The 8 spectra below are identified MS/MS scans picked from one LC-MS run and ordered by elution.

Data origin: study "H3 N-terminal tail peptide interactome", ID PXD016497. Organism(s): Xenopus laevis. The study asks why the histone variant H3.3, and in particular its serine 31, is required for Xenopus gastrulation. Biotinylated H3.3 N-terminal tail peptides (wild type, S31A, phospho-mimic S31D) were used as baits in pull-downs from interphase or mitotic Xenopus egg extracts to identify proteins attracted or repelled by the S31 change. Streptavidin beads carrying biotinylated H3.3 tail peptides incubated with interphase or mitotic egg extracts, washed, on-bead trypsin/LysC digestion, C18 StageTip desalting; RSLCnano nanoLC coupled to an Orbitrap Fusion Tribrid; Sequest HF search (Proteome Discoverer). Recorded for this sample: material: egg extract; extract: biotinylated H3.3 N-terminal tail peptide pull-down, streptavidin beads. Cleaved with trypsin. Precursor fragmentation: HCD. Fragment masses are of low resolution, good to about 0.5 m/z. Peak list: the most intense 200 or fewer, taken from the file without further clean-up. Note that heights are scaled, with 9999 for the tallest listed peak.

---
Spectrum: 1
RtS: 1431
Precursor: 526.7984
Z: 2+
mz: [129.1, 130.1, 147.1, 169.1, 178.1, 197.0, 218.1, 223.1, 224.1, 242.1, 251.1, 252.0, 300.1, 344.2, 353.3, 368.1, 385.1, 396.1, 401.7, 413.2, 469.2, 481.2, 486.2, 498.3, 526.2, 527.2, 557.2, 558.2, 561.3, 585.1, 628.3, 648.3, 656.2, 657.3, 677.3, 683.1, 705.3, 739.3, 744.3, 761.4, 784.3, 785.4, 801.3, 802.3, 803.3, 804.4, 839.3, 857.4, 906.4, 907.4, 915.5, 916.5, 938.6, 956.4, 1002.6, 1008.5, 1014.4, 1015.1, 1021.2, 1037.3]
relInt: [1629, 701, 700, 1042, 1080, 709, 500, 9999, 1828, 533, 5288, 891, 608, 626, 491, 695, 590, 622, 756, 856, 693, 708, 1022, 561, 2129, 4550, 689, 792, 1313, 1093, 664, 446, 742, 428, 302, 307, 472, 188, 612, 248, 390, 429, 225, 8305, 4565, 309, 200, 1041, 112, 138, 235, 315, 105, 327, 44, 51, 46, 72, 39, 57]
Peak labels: 147.1 y1+, 218.1 y2+, 561.3 y5+, 648.3 y6+, 705.3 y7+, 353.3 y7++, 802.3 y8+, 401.7 y8++, 915.5 y9+, 251.1 b2+, 906.4 b9+, 129.1 y1-H2O+, 300.1 y3-NH3+, 784.3 y8-H2O+, 785.4 y8-NH3+, 223.1 a2+, 803.3 y8+ M+1
Peptide call: HIPGSPFVAK
Estimated probability: 99%
Other contenders: none close
Mods: none
Mass error: +0.7 ppm
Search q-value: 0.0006

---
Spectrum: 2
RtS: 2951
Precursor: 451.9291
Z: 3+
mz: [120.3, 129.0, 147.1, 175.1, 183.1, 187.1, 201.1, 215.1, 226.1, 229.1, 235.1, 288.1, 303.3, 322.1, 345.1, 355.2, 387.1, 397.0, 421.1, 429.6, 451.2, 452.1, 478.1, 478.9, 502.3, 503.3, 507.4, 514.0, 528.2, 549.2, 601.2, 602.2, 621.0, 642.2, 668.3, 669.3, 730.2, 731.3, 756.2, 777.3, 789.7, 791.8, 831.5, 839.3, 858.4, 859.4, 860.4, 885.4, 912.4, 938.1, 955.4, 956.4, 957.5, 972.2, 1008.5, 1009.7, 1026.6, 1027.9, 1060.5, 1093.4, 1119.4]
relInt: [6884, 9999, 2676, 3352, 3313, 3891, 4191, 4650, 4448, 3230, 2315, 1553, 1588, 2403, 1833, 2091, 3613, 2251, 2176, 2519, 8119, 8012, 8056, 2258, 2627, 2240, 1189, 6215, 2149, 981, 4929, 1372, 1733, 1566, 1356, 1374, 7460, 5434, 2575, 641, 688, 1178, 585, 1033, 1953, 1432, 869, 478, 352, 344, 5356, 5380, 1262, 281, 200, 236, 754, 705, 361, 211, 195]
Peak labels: 175.1 y1+, 288.1 y2+, 387.1 y3+, 502.3 y4+, 601.2 y5+, 730.2 y6+, 858.4 y7+, 429.6 y7++, 955.4 y8+, 478.1 y8++, 1026.6 y9+, 514.0 y9++, 621.0 y11++, 229.1 b2+, 1008.5 y9-H2O+, 201.1 a2+, 602.2 y5+ M+1
Peptide call: IDVAPKEVDVLR
Estimated probability: 99%
Other contenders: none close
Mods: none
Mass error: -0.7 ppm
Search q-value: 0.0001

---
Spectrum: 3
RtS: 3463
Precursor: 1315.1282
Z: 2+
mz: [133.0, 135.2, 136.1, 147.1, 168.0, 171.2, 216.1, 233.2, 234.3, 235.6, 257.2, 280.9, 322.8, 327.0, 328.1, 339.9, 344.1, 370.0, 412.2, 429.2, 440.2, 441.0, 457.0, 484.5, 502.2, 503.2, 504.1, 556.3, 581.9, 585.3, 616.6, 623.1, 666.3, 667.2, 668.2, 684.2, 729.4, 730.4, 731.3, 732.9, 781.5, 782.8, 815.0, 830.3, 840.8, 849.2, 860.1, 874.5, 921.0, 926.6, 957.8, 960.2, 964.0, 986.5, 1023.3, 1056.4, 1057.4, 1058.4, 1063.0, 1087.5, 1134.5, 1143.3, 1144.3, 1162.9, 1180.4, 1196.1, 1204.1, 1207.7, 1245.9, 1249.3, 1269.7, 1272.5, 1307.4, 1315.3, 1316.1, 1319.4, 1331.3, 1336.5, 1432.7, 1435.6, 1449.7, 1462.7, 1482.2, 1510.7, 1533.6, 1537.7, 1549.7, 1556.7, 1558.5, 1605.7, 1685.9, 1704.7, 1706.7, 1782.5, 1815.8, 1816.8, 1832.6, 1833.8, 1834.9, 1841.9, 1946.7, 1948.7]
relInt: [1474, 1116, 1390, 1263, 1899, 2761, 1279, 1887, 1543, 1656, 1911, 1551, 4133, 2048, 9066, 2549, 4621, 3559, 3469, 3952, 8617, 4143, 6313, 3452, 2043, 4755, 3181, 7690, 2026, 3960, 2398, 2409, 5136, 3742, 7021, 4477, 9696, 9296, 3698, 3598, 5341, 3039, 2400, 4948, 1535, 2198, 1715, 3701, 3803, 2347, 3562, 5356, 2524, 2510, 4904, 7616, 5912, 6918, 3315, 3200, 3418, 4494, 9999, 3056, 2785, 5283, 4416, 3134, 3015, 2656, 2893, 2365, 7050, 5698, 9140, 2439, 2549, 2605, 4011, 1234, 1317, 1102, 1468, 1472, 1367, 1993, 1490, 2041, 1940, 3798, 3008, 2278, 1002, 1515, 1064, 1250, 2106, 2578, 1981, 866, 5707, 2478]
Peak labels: 147.1 y1+, 503.2 y5+, 729.4 y7+, 830.3 y8+, 1056.4 y10+, 1832.6 y18+, 1207.7 y23++, 344.1 b3+, 457.0 b4+, 585.3 b5+, 684.2 b6+, 327.0 b3-NH3+, 440.2 b4-NH3+, 666.3 b6-H2O+, 1556.7 b15-NH3+, 216.1 b2+ or y2-H2O+, 1143.3 y11+ or y22++, 1057.4 y10+ M+1
Peptide call: QSQIQVIEDGADTTSPETPEPTASK
Estimated probability: 98%
Other contenders: none close
Mods: none
Mass error: +0.6 ppm
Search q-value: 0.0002

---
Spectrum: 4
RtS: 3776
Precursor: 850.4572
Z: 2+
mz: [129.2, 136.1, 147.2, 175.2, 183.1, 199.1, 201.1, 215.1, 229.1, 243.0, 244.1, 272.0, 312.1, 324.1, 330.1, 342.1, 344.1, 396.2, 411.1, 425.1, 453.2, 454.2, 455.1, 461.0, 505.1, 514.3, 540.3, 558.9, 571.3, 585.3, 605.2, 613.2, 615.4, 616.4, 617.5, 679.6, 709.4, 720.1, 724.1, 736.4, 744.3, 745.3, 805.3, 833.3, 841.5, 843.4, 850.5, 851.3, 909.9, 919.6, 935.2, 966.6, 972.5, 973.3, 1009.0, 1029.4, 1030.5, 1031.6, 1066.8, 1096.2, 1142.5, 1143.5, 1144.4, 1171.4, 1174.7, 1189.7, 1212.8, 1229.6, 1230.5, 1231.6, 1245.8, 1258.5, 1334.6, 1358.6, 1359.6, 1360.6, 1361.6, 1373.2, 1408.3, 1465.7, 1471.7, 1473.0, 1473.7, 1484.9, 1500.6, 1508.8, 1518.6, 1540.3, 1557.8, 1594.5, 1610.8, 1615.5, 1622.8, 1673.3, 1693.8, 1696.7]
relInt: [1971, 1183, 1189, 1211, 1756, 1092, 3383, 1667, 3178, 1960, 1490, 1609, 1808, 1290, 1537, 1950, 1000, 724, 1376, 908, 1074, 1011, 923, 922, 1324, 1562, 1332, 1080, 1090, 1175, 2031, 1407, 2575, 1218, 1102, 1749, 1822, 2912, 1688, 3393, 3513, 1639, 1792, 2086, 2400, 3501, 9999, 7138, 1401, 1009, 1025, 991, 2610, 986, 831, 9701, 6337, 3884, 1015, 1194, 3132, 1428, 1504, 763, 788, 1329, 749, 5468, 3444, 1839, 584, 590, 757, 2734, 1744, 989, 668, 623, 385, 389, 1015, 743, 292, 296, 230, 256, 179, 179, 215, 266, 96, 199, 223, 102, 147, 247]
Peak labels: 175.2 y1+, 272.0 y2+, 514.3 y4+, 613.2 y5+, 744.3 y6+, 843.4 y7+, 972.5 y8+, 1029.4 y9+, 1142.5 y10+, 1229.6 y11+, 615.4 y11++, 1358.6 y12+, 1471.7 y13+, 736.4 y13++, 229.1 b2+, 342.1 b3+, 324.1 b3-H2O+, 453.2 b4-H2O+, 540.3 b5-H2O+, 1508.8 b14-NH3+, 201.1 a2+, 841.5 precursor-H2O++, 745.3 y6+ M+1, 1030.5 y9+ M+1, 1143.5 y10+ M+1, 1230.5 y11+ M+1, 1359.6 y12+ M+1
Peptide call: EVLESLGEVMVNKPR
Estimated probability: 99%
Other contenders: none close
Mods: none
Mass error: +1.4 ppm
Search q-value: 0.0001

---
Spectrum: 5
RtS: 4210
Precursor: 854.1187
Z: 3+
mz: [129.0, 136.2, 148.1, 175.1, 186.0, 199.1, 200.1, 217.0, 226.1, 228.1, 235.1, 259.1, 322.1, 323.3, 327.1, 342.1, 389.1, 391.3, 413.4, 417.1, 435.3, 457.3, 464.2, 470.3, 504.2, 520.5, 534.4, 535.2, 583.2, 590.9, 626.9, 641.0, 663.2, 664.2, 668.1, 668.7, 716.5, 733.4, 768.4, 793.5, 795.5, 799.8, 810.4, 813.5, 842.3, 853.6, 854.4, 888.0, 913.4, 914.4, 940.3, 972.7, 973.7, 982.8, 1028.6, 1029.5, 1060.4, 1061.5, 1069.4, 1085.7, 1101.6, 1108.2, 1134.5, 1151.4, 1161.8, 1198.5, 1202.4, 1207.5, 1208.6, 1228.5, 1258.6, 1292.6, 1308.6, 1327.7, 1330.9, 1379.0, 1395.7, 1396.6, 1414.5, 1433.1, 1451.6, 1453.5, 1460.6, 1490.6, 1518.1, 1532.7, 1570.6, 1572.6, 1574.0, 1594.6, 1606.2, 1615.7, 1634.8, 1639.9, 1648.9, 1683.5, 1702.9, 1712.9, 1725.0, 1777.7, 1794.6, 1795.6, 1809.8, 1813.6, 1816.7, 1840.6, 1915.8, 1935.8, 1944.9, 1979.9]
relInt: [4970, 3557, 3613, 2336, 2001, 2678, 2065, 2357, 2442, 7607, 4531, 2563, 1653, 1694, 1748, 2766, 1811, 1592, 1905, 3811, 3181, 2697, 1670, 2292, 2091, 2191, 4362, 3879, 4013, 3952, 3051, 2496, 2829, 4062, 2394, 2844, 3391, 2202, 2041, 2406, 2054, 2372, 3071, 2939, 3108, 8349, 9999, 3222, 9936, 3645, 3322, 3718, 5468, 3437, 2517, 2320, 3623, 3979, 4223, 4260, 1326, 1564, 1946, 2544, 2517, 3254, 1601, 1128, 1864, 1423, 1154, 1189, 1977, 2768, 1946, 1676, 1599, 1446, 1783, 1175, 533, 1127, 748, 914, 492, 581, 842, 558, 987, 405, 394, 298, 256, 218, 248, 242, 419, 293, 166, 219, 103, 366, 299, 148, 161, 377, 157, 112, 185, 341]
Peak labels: 504.2 y5+, 913.4 y9+, 457.3 y9++, 1060.4 y10+, 1308.6 y12+, 1395.7 y13+, 1532.7 y14+, 1944.9 y18+, 972.7 y18++, 1085.7 y20++, 228.1 b2+, 391.3 b3+, 583.2 b10++, 626.9 b11++, 129.0 y1-H2O+, 470.3 b4-H2O+, 1207.5 y11+ or b22++, 136.2 imm Y, 914.4 y9+ M+1, 1396.6 y13+ M+1
Peptide call: INYPKPALMHSTFFPALQGAQTK
Estimated probability: 90%
Other contenders: none close
Mods: none
Mass error: +1.4 ppm
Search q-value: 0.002

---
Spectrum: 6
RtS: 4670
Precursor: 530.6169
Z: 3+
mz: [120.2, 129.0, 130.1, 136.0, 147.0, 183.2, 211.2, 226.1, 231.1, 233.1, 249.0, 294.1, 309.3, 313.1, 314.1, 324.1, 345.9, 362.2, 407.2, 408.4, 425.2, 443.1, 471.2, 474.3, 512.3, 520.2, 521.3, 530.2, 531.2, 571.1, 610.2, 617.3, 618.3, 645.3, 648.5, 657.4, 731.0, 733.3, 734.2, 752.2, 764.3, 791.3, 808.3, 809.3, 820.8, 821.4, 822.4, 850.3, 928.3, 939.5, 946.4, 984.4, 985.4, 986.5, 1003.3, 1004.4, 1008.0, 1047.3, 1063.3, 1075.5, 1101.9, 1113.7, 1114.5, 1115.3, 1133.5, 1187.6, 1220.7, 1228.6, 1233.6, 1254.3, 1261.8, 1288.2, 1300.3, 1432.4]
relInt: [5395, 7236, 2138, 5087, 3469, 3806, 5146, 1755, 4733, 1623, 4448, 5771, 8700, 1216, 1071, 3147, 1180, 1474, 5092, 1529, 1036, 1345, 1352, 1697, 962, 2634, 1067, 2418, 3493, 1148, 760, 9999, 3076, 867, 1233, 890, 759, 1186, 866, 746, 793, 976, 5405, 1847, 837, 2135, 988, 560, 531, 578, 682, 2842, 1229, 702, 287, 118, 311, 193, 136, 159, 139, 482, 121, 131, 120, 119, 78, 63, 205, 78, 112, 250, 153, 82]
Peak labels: 147.0 y1+, 294.1 y2+, 407.2 y3+, 520.2 y4+, 617.3 y5+, 309.3 y5++, 764.3 y6+, 821.4 y7+, 984.4 y8+, 657.4 y11++, 731.0 y12++, 129.0 y1-H2O+, 752.2 b6-NH3+, 808.3 b7-H2O+, 249.0 a2+, 648.5 y11-H2O++ or b11++, 120.2 imm F, 136.0 imm Y, 521.3 y4+ M+1, 618.3 y5+ M+1, 809.3 b7-H2O+ M+1, 822.4 y7+ M+1, 985.4 y8+ M+1
Peptide call: EFSNKYGFPIIFK
Estimated probability: 99%
Other contenders: none close
Mods: none
Mass error: -0.1 ppm
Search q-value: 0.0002
Protein match: Pyruvate carboxylase (pc.L, A0A974D4L2)
Residues: 182-194

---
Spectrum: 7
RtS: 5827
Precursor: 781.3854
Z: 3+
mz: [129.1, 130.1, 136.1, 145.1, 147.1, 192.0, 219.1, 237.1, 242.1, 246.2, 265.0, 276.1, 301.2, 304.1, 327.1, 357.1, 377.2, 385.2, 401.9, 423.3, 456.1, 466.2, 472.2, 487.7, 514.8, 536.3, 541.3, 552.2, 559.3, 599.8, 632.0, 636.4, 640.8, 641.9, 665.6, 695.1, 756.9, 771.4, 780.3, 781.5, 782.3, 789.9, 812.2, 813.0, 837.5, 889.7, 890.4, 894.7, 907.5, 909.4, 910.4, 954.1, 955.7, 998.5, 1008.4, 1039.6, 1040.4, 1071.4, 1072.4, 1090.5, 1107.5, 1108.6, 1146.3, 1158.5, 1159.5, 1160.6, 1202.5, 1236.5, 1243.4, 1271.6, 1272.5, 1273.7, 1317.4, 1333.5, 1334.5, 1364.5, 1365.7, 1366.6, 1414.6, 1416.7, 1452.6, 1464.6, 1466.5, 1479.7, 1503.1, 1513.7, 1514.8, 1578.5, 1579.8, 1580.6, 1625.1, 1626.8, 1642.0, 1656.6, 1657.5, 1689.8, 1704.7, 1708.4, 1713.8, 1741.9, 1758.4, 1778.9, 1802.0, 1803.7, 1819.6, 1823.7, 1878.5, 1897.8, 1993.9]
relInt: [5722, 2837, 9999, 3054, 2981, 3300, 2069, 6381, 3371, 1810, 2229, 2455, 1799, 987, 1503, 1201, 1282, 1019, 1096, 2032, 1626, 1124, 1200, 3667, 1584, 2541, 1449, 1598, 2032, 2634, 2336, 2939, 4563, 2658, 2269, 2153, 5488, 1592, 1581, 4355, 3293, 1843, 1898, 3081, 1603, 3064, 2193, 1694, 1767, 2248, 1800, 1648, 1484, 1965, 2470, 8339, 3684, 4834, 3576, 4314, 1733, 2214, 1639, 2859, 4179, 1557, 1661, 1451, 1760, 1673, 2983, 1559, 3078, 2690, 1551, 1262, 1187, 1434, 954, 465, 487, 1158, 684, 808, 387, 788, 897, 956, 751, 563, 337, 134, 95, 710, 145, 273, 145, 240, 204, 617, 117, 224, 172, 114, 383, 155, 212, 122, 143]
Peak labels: 147.1 y1+, 423.3 y3+, 552.2 y4+, 665.6 y5+, 909.4 y7+, 1008.4 y8+, 789.9 y13++, 889.7 y15++, 954.1 y16++, 1039.6 y18++, 265.0 b2+, 636.4 b6+, 129.1 y1-H2O+, 242.1 y2-H2O+, 1689.8 y14-NH3+, 304.1 b3-H2O+, 1416.7 b13-NH3+, 237.1 a2+, 1107.5 y9+ or b10+, 136.1 imm Y
Peptide call: YTGNEAQDVEKVVEDIEYLK
Estimated probability: 99%
Other contenders: none close
Mods: none
Mass error: +0.8 ppm
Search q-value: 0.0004
Protein match: NADH dehydrogenase [ubiquinone] 1 alpha subcomplex subunit 10, mitochondrial (ndufa10.L, A0A8J1LSD2)
Residues: 308-327

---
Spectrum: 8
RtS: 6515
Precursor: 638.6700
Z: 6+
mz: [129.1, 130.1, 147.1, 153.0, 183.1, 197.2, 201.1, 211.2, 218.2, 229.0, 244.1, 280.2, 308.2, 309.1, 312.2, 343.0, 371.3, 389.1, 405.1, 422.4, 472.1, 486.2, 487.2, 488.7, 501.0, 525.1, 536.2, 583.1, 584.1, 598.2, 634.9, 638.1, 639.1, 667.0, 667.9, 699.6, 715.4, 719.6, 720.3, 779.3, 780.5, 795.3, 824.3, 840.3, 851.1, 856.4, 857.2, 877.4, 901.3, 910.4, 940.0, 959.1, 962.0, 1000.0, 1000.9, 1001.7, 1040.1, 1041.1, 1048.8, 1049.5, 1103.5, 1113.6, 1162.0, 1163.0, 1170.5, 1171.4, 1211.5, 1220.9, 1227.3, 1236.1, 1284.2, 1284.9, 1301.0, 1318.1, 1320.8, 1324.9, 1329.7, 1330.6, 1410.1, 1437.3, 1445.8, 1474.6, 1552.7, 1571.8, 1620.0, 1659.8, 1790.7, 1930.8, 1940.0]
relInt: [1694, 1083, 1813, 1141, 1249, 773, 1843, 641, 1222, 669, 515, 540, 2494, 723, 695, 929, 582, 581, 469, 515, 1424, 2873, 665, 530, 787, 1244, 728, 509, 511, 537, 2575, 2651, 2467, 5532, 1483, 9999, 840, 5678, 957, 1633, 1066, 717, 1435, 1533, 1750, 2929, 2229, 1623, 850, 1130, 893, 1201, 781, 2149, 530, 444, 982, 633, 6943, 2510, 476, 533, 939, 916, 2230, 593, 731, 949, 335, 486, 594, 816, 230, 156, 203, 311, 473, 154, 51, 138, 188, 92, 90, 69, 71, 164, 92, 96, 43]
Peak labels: 147.1 y1+, 218.2 y2+, 183.1 y3++, 422.4 y4+, 1103.5 y10+, 1329.7 y12+, 1000.0 y18++, 667.0 y18+++, 1048.8 y19++, 699.6 y19+++, 1170.5 y21++, 1236.1 y22++, 824.3 y22+++, 1284.2 y23++, 959.1 y26+++, 343.0 b4+, 371.3 b8++, 840.3 b9+, 129.1 y1-H2O+, 201.1 y2-NH3+, 405.1 y4-NH3+, 1330.6 y12+ M+1
Peptide call: ASPSSVDPVIPPIPMNEPPPGFRDILLREGPEGFAK
Estimated probability: 99%
Other contenders: none close
Mods: none
Mass error: -0.0 ppm
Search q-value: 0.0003
Protein match: Pyruvate carboxylase (pc.L, A0A974D4L2)
Residues: 520-555